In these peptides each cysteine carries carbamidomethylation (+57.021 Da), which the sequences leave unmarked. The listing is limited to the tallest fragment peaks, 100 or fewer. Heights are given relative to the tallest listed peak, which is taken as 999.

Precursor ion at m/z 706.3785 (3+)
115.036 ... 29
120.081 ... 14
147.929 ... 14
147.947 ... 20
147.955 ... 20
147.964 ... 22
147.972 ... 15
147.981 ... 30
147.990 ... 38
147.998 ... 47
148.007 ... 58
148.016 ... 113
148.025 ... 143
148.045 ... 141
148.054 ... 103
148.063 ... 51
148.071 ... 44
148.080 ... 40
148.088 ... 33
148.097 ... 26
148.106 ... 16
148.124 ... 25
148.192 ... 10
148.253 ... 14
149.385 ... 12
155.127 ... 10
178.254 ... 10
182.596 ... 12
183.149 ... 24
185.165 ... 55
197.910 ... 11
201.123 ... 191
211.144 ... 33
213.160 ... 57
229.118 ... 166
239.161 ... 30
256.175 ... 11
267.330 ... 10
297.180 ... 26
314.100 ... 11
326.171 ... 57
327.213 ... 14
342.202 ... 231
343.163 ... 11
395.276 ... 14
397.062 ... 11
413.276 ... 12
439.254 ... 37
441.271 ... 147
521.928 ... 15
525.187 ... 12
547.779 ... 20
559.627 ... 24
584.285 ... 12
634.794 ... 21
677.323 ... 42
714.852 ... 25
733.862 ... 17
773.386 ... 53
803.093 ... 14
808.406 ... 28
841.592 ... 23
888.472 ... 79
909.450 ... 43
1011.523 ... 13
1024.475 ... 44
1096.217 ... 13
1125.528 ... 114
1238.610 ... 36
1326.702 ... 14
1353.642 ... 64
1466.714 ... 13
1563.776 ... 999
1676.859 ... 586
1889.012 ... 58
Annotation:
* 155.127 = y1
* 183.149 = internal-LP-28
* 185.165 = internal-LV-28
* 201.123 = a2
* 211.144 = internal-LP
* 213.160 = internal-LV
* 229.118 = b2
* 256.175 = y2
* 326.171 = internal-PLD
* 327.213 = y3
* 342.202 = b3
* 413.276 = a4
* 439.254 = internal-LPLD
* 441.271 = b4
* 677.323 = y13(2+)
* 733.862 = y14(2+)
* 773.386 = y15-18(2+)
* 808.406 = y8
* 888.472 = y17(2+)
* 909.450 = y9
* 1024.475 = y10
* 1125.528 = y11
* 1238.610 = y12
* 1353.642 = y13
* 1466.714 = y14
* 1563.776 = y15
* 1676.859 = y16
* 1889.012 = y18
Putative peptide: DILVLPLDLTDTGSHEAATK(+8) (confidence 0.99)
Modified residues: a heavy SILAC label on K20
Theoretical neutral mass: 2116.1143 Da
Intensity explained: 69%
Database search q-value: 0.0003
Protein: Dehydrogenase/reductase SDR family member 7 (DHRS7, Q9Y394)
Protein's organism: Homo sapiens
Observed mass: 2116.114 Da
Order not shown by the fragments: D1-I2, G13-A17

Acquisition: The biological source of the sample is Homo sapiens. The protease here was trypsin. The instrument in this experiment was Orbitrap Fusion Lumos. Fragment m/z values are singly charged equivalents where a charge could be assigned, and as recorded otherwise.